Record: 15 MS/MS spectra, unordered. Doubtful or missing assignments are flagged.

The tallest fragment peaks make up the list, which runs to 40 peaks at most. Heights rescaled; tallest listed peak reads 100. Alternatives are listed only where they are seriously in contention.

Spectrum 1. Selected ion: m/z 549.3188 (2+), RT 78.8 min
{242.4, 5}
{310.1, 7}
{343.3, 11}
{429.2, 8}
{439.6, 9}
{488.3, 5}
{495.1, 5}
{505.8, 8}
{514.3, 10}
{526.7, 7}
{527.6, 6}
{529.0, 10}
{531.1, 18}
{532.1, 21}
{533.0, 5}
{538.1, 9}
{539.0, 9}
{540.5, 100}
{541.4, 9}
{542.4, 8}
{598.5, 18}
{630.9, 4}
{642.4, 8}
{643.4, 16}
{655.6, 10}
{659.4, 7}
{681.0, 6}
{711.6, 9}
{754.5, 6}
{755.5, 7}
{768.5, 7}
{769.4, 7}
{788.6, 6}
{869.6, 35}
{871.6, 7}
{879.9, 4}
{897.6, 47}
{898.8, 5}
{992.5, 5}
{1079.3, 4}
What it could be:
* SLGEIAALTSK[+8.0142] (99%)
Theoretical neutral mass: 1096.6219 Da
From protein: Vinculin (Vcl, Q64727)
Labelled peaks:
{242.4, 5} y2
{310.1, 7} none
{343.3, 11} y3
{429.2, 8} none
{439.6, 9} none
{488.3, 5} none
{495.1, 5} none
{505.8, 8} y10++
{514.3, 10} none
{526.7, 7} none
{527.6, 6} none
{529.0, 10} none
{531.1, 18} none
{532.1, 21} none
{533.0, 5} none
{538.1, 9} none
{539.0, 9} none
{540.5, 100} precursor-H2O++
{541.4, 9} none
{542.4, 8} none
{598.5, 18} y6
{630.9, 4} none
{642.4, 8} b7
{643.4, 16} none
{655.6, 10} none
{659.4, 7} none
{681.0, 6} none
{711.6, 9} y7
{754.5, 6} none
{755.5, 7} b8
{768.5, 7} none
{769.4, 7} none
{788.6, 6} none
{869.6, 35} none
{871.6, 7} none
{879.9, 4} none
{897.6, 47} y9
{898.8, 5} y9 13C
{992.5, 5} none
{1079.3, 4} none

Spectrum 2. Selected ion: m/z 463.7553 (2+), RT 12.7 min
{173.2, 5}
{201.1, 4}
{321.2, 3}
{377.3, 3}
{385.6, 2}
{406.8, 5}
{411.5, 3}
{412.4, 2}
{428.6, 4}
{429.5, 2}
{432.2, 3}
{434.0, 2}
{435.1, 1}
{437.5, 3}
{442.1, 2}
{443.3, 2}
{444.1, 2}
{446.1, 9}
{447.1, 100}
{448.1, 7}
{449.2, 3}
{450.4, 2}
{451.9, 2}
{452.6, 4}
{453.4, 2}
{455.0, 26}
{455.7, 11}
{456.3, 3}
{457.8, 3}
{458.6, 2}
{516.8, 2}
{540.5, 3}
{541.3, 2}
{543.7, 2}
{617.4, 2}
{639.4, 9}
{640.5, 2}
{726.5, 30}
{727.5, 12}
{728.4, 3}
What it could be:
* SISVQQEK[+8.0142] (95%)
Theoretical neutral mass: 925.4960 Da
From protein: ATP synthase peripheral stalk subunit b, mitochondrial (Atp5pb, Q9CQQ7)
Labelled peaks:
{173.2, 5} a2
{201.1, 4} b2
{321.2, 3} none
{377.3, 3} none
{385.6, 2} none
{406.8, 5} none
{411.5, 3} none
{412.4, 2} none
{428.6, 4} none
{429.5, 2} none
{432.2, 3} none
{434.0, 2} none
{435.1, 1} none
{437.5, 3} none
{442.1, 2} none
{443.3, 2} none
{444.1, 2} none
{446.1, 9} none
{447.1, 100} none
{448.1, 7} none
{449.2, 3} none
{450.4, 2} none
{451.9, 2} none
{452.6, 4} none
{453.4, 2} none
{455.0, 26} precursor-H2O++
{455.7, 11} precursor-NH3++
{456.3, 3} none
{457.8, 3} none
{458.6, 2} none
{516.8, 2} none
{540.5, 3} y4
{541.3, 2} none
{543.7, 2} none
{617.4, 2} none
{639.4, 9} y5
{640.5, 2} y5 13C
{726.5, 30} y6
{727.5, 12} y6 13C
{728.4, 3} none

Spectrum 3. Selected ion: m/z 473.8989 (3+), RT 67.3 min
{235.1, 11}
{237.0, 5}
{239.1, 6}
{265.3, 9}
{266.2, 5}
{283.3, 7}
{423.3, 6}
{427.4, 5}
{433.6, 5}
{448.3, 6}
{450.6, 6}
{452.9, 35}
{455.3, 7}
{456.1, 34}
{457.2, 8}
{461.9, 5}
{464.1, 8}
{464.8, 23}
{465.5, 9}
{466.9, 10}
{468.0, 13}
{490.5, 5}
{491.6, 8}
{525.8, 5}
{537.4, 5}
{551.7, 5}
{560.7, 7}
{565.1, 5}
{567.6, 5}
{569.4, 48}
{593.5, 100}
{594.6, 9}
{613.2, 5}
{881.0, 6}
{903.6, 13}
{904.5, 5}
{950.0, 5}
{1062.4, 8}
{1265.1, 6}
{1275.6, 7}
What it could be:
* SM[+15.9949]GFIGHYLDQK[+8.0142] (99%)
Theoretical neutral mass: 1418.6744 Da
From protein: ATP-citrate synthase (Acly, Q91V92)
Labelled peaks:
{235.1, 11} b2
{237.0, 5} none
{239.1, 6} none
{265.3, 9} y6-H2O+++ or y2-H2O
{266.2, 5} none
{283.3, 7} y2
{423.3, 6} none
{427.4, 5} none
{433.6, 5} none
{448.3, 6} none
{450.6, 6} none
{452.9, 35} none
{455.3, 7} b8++
{456.1, 34} none
{457.2, 8} none
{461.9, 5} none
{464.1, 8} none
{464.8, 23} none
{465.5, 9} none
{466.9, 10} none
{468.0, 13} precursor-H2O+++
{490.5, 5} none
{491.6, 8} y8++
{525.8, 5} none
{537.4, 5} none
{551.7, 5} none
{560.7, 7} none
{565.1, 5} y9++
{567.6, 5} none
{569.4, 48} b10++
{593.5, 100} y10++
{594.6, 9} none
{613.2, 5} none
{881.0, 6} none
{903.6, 13} none
{904.5, 5} none
{950.0, 5} none
{1062.4, 8} none
{1265.1, 6} none
{1275.6, 7} none

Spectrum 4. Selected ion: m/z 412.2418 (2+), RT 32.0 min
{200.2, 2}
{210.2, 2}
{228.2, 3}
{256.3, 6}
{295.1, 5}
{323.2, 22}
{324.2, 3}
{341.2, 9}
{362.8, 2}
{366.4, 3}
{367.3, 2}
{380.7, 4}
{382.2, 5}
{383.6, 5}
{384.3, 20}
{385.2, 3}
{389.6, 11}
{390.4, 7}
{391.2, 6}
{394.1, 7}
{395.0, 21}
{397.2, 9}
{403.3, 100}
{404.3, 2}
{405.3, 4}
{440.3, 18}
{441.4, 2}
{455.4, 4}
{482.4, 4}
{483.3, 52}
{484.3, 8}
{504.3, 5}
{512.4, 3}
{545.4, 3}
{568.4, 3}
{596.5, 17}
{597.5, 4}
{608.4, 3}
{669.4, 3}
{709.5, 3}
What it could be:
* NLLVDNK[+8.0142] (99%)
Theoretical neutral mass: 822.4691 Da
From protein: Ras-related protein Rab-44 (Rab44, Q8CB87)
Labelled peaks:
{200.2, 2} a2
{210.2, 2} b2-H2O
{228.2, 3} b2
{256.3, 6} none
{295.1, 5} none
{323.2, 22} b3-H2O
{324.2, 3} none
{341.2, 9} b3
{362.8, 2} none
{366.4, 3} none
{367.3, 2} none
{380.7, 4} none
{382.2, 5} none
{383.6, 5} none
{384.3, 20} y3
{385.2, 3} y3 13C
{389.6, 11} none
{390.4, 7} none
{391.2, 6} none
{394.1, 7} none
{395.0, 21} none
{397.2, 9} none
{403.3, 100} precursor-H2O++
{404.3, 2} none
{405.3, 4} none
{440.3, 18} b4
{441.4, 2} b4 13C
{455.4, 4} none
{482.4, 4} none
{483.3, 52} y4
{484.3, 8} y4 13C
{504.3, 5} none
{512.4, 3} none
{545.4, 3} none
{568.4, 3} none
{596.5, 17} y5
{597.5, 4} y5 13C
{608.4, 3} none
{669.4, 3} b6
{709.5, 3} y6

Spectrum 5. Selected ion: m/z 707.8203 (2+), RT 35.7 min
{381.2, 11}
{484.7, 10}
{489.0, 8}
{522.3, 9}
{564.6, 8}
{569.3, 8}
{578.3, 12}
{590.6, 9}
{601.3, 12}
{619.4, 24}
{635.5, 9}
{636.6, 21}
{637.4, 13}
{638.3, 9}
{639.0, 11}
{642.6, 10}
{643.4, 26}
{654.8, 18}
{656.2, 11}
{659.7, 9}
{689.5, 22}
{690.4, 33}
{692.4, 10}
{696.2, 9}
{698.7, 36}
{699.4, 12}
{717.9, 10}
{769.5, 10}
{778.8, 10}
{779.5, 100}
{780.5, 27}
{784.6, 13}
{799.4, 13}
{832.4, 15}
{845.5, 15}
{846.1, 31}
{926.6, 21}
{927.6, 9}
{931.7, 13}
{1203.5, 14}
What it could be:
* SGDNDFPVNEQGK[+8.0142] (99%)
Theoretical neutral mass: 1413.6252 Da
From protein: Aldo-keto reductase family 1 member C13 (Akr1c13, Q8VC28)
Labelled peaks:
{381.2, 11} none
{484.7, 10} none
{489.0, 8} none
{522.3, 9} none
{564.6, 8} none
{569.3, 8} none
{578.3, 12} y10++
{590.6, 9} none
{601.3, 12} none
{619.4, 24} none
{635.5, 9} none
{636.6, 21} none
{637.4, 13} none
{638.3, 9} none
{639.0, 11} none
{642.6, 10} none
{643.4, 26} none
{654.8, 18} none
{656.2, 11} none
{659.7, 9} none
{689.5, 22} none
{690.4, 33} none
{692.4, 10} none
{696.2, 9} none
{698.7, 36} precursor-H2O++
{699.4, 12} none
{717.9, 10} none
{769.5, 10} none
{778.8, 10} none
{779.5, 100} y7
{780.5, 27} y7 13C
{784.6, 13} none
{799.4, 13} none
{832.4, 15} b8
{845.5, 15} none
{846.1, 31} none
{926.6, 21} y8
{927.6, 9} y8 13C
{931.7, 13} none
{1203.5, 14} b11

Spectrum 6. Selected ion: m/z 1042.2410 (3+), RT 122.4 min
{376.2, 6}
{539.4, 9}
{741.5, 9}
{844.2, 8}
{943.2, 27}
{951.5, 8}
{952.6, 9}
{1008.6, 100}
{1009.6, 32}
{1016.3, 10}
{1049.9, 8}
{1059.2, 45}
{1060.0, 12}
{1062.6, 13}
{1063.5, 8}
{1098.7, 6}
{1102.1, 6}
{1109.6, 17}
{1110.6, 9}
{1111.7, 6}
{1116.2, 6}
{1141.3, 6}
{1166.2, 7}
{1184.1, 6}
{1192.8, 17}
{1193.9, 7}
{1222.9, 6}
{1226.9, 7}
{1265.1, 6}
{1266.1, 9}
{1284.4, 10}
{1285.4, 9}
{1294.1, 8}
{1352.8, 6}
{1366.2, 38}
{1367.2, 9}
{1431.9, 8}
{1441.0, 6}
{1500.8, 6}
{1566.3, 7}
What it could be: no reliable match

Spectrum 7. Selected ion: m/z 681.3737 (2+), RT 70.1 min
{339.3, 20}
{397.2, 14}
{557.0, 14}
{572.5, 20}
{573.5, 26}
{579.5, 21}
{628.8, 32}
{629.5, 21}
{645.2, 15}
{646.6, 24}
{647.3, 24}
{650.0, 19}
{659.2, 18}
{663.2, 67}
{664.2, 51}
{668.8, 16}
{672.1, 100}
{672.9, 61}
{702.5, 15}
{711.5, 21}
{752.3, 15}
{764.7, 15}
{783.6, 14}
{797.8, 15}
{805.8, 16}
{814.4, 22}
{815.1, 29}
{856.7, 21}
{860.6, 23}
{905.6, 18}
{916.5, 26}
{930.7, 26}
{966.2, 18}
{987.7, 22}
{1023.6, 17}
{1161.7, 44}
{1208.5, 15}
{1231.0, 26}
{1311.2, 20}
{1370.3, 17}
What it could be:
* VTSGTTLSYLSPK[+8.0142] (55%)
Labelled peaks:
{339.3, 20} y3
{397.2, 14} none
{557.0, 14} none
{572.5, 20} none
{573.5, 26} none
{579.5, 21} none
{628.8, 32} none
{629.5, 21} none
{645.2, 15} none
{646.6, 24} none
{647.3, 24} none
{650.0, 19} none
{659.2, 18} none
{663.2, 67} none
{664.2, 51} none
{668.8, 16} none
{672.1, 100} precursor-H2O++
{672.9, 61} none
{702.5, 15} y6
{711.5, 21} none
{752.3, 15} none
{764.7, 15} none
{783.6, 14} none
{797.8, 15} none
{805.8, 16} none
{814.4, 22} none
{815.1, 29} none
{856.7, 21} none
{860.6, 23} none
{905.6, 18} none
{916.5, 26} y8
{930.7, 26} none
{966.2, 18} none
{987.7, 22} none
{1023.6, 17} b10
{1161.7, 44} y11
{1208.5, 15} none
{1231.0, 26} none
{1311.2, 20} none
{1370.3, 17} none

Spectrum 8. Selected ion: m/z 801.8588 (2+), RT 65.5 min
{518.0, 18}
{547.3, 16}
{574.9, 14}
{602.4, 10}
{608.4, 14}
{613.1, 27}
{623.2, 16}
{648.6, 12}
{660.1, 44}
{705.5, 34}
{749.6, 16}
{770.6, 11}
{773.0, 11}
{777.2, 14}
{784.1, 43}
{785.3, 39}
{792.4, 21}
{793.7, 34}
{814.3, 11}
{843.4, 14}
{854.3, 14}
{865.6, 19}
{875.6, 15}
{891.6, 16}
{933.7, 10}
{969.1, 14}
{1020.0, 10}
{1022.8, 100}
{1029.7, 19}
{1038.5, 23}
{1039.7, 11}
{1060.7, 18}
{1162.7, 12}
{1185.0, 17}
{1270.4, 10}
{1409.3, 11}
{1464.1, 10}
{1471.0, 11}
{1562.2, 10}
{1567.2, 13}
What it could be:
* SSFDQM[+15.9949]VSGTSFQR[+10.0083] (90%)
Theoretical neutral mass: 1601.7019 Da
From protein: 2-oxoglutarate dehydrogenase-like, mitochondrial (Ogdhl, E9Q7L0)
Labelled peaks:
{518.0, 18} none
{547.3, 16} y4 or b5-H2O
{574.9, 14} none
{602.4, 10} none
{608.4, 14} none
{613.1, 27} none
{623.2, 16} none
{648.6, 12} y5
{660.1, 44} none
{705.5, 34} y6
{749.6, 16} none
{770.6, 11} none
{773.0, 11} none
{777.2, 14} none
{784.1, 43} none
{785.3, 39} none
{792.4, 21} y7
{793.7, 34} precursor-NH3++
{814.3, 11} none
{843.4, 14} none
{854.3, 14} none
{865.6, 19} none
{875.6, 15} none
{891.6, 16} y8
{933.7, 10} none
{969.1, 14} none
{1020.0, 10} none
{1022.8, 100} none
{1029.7, 19} none
{1038.5, 23} y9 or b10-H2O
{1039.7, 11} none
{1060.7, 18} none
{1162.7, 12} none
{1185.0, 17} none
{1270.4, 10} none
{1409.3, 11} none
{1464.1, 10} none
{1471.0, 11} none
{1562.2, 10} none
{1567.2, 13} none

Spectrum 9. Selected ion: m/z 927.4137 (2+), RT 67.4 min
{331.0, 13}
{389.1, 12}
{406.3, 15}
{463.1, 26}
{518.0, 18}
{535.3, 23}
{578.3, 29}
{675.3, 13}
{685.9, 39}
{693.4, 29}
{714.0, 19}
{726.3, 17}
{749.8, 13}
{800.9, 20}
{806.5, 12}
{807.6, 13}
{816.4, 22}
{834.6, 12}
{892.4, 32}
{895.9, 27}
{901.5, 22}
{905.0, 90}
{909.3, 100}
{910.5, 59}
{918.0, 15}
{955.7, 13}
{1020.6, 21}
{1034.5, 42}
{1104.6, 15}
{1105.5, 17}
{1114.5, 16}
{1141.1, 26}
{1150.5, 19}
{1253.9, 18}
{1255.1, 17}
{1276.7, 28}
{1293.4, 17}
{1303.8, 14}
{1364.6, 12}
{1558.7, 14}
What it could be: unassigned

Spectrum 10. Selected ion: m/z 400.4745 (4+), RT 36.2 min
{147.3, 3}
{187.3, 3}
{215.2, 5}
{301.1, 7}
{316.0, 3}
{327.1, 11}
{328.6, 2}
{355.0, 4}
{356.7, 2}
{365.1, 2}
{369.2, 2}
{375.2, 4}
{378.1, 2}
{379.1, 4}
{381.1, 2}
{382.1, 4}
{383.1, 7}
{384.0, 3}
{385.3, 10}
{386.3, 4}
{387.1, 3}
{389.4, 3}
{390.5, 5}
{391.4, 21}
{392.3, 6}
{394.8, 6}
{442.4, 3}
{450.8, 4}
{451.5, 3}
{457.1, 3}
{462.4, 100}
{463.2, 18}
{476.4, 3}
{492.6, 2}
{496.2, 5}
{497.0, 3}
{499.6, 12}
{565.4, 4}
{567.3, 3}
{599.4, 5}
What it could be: unidentified

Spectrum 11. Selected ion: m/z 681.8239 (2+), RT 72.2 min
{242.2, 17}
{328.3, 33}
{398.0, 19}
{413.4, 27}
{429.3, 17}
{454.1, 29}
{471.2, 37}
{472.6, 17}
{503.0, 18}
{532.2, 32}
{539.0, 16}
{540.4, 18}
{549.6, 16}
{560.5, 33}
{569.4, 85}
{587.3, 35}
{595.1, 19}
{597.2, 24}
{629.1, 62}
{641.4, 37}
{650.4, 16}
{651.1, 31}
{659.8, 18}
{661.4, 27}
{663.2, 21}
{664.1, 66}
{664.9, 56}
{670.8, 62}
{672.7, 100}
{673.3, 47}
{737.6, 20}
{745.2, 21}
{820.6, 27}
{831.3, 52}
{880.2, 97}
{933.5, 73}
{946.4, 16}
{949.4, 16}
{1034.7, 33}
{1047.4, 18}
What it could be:
* VTDTDFDGVEVR[+10.0083] (80%)
Labelled peaks:
{242.2, 17} none
{328.3, 33} none
{398.0, 19} none
{413.4, 27} y3
{429.3, 17} none
{454.1, 29} none
{471.2, 37} none
{472.6, 17} none
{503.0, 18} none
{532.2, 32} b5
{539.0, 16} none
{540.4, 18} none
{549.6, 16} none
{560.5, 33} none
{569.4, 85} y5
{587.3, 35} none
{595.1, 19} none
{597.2, 24} none
{629.1, 62} none
{641.4, 37} none
{650.4, 16} none
{651.1, 31} none
{659.8, 18} none
{661.4, 27} b6-H2O
{663.2, 21} none
{664.1, 66} none
{664.9, 56} none
{670.8, 62} none
{672.7, 100} precursor-H2O++
{673.3, 47} none
{737.6, 20} none
{745.2, 21} none
{820.6, 27} none
{831.3, 52} y7
{880.2, 97} none
{933.5, 73} none
{946.4, 16} y8
{949.4, 16} none
{1034.7, 33} none
{1047.4, 18} y9

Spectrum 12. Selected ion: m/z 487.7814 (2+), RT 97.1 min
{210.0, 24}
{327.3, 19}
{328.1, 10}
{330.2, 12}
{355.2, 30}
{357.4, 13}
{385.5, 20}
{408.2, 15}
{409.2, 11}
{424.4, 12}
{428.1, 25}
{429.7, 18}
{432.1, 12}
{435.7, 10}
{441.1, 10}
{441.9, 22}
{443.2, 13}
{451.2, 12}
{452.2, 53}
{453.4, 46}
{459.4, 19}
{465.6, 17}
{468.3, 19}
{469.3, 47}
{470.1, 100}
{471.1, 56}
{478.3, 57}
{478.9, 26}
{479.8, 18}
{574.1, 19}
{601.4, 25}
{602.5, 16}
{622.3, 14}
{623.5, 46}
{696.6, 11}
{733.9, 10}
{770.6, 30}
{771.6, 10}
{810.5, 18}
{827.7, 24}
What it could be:
* FGFGLLNAK[+8.0142] (99%)
Theoretical neutral mass: 973.5477 Da
From protein: Neuroendocrine convertase 1 (Pcsk1, P63239)
Labelled peaks:
{210.0, 24} none
{327.3, 19} none
{328.1, 10} none
{330.2, 12} none
{355.2, 30} none
{357.4, 13} none
{385.5, 20} none
{408.2, 15} none
{409.2, 11} none
{424.4, 12} none
{428.1, 25} none
{429.7, 18} none
{432.1, 12} none
{435.7, 10} none
{441.1, 10} none
{441.9, 22} none
{443.2, 13} none
{451.2, 12} none
{452.2, 53} none
{453.4, 46} y4
{459.4, 19} none
{465.6, 17} none
{468.3, 19} none
{469.3, 47} none
{470.1, 100} none
{471.1, 56} none
{478.3, 57} precursor-H2O++
{478.9, 26} none
{479.8, 18} none
{574.1, 19} none
{601.4, 25} none
{602.5, 16} none
{622.3, 14} none
{623.5, 46} y6
{696.6, 11} none
{733.9, 10} none
{770.6, 30} y7
{771.6, 10} y7 13C
{810.5, 18} y8-NH3
{827.7, 24} y8

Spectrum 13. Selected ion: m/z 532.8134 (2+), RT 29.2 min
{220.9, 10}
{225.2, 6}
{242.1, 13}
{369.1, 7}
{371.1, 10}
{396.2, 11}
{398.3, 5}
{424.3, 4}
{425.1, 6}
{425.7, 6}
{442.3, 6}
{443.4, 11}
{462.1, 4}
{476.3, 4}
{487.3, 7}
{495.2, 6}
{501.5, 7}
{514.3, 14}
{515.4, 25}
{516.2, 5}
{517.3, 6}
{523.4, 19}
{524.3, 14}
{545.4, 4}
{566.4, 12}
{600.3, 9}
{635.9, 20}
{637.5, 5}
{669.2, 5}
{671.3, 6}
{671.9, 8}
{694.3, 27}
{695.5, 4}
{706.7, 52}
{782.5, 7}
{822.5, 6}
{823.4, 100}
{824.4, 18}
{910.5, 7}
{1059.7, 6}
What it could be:
* IQEGAAVLQK[+8.0142] (99%)
Theoretical neutral mass: 1063.6117 Da
From protein: ADP-ribosylation factor 4 (Arf4, P61750)
Labelled peaks:
{220.9, 10} none
{225.2, 6} b2-NH3
{242.1, 13} b2
{369.1, 7} none
{371.1, 10} b3
{396.2, 11} y3
{398.3, 5} none
{424.3, 4} none
{425.1, 6} none
{425.7, 6} none
{442.3, 6} none
{443.4, 11} none
{462.1, 4} none
{476.3, 4} y9++
{487.3, 7} none
{495.2, 6} y4
{501.5, 7} none
{514.3, 14} none
{515.4, 25} none
{516.2, 5} none
{517.3, 6} none
{523.4, 19} none
{524.3, 14} none
{545.4, 4} none
{566.4, 12} y5
{600.3, 9} none
{635.9, 20} none
{637.5, 5} y6
{669.2, 5} b7
{671.3, 6} none
{671.9, 8} none
{694.3, 27} y7
{695.5, 4} none
{706.7, 52} none
{782.5, 7} b8
{822.5, 6} none
{823.4, 100} y8
{824.4, 18} y8 13C
{910.5, 7} b9
{1059.7, 6} none

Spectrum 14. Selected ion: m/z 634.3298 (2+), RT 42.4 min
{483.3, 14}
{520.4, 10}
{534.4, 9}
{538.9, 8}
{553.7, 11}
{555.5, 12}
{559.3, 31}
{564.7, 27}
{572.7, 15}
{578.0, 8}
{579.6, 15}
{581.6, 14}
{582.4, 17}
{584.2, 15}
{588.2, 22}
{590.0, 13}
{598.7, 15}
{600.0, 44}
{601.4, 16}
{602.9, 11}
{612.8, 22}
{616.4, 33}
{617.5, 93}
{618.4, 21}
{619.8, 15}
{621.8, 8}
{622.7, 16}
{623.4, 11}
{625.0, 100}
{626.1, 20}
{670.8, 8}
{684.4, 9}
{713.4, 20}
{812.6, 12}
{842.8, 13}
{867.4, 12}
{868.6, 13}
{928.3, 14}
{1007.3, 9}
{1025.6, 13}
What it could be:
* TPEQVTEIANR[+10.0083] (65%)
Labelled peaks:
{483.3, 14} y4
{520.4, 10} none
{534.4, 9} none
{538.9, 8} none
{553.7, 11} none
{555.5, 12} b5
{559.3, 31} none
{564.7, 27} none
{572.7, 15} none
{578.0, 8} none
{579.6, 15} none
{581.6, 14} none
{582.4, 17} none
{584.2, 15} none
{588.2, 22} none
{590.0, 13} none
{598.7, 15} none
{600.0, 44} none
{601.4, 16} none
{602.9, 11} none
{612.8, 22} none
{616.4, 33} none
{617.5, 93} none
{618.4, 21} none
{619.8, 15} none
{621.8, 8} none
{622.7, 16} none
{623.4, 11} none
{625.0, 100} precursor-H2O++
{626.1, 20} none
{670.8, 8} none
{684.4, 9} none
{713.4, 20} y6
{812.6, 12} y7
{842.8, 13} none
{867.4, 12} none
{868.6, 13} none
{928.3, 14} none
{1007.3, 9} none
{1025.6, 13} none

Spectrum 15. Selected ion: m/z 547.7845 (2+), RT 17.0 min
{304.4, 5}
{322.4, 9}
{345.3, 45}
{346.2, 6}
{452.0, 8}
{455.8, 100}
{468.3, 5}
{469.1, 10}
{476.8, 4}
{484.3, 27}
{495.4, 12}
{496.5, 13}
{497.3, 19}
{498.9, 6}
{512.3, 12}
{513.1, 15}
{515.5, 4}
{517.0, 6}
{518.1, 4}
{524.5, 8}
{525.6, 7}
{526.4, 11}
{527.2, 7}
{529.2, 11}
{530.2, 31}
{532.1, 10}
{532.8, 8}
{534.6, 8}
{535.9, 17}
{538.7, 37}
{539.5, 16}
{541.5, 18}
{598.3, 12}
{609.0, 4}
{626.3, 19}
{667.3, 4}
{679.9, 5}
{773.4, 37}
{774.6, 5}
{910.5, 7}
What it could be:
* LAHFEPSQR[+10.0083] (99%)
Theoretical neutral mass: 1093.5544 Da
From protein: ATP-dependent RNA helicase A (Dhx9, O70133)
Labelled peaks:
{304.4, 5} none
{322.4, 9} b3
{345.3, 45} none
{346.2, 6} none
{452.0, 8} none
{455.8, 100} y7++ or b8++
{468.3, 5} none
{469.1, 10} none
{476.8, 4} none
{484.3, 27} none
{495.4, 12} none
{496.5, 13} none
{497.3, 19} y4
{498.9, 6} none
{512.3, 12} none
{513.1, 15} none
{515.5, 4} none
{517.0, 6} none
{518.1, 4} none
{524.5, 8} none
{525.6, 7} none
{526.4, 11} none
{527.2, 7} none
{529.2, 11} none
{530.2, 31} none
{532.1, 10} none
{532.8, 8} none
{534.6, 8} none
{535.9, 17} none
{538.7, 37} precursor-H2O++
{539.5, 16} none
{541.5, 18} none
{598.3, 12} b5
{609.0, 4} none
{626.3, 19} y5
{667.3, 4} a6
{679.9, 5} none
{773.4, 37} y6
{774.6, 5} y6 13C
{910.5, 7} none

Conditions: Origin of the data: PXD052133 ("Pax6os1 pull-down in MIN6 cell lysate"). Organism(s): Mus musculus. Protease used: trypsin. Fragmentation was carried out by CID, with Orbitrap Fusion as the instrument. Low-resolution MS/MS; allow 0.5 m/z on fragment masses.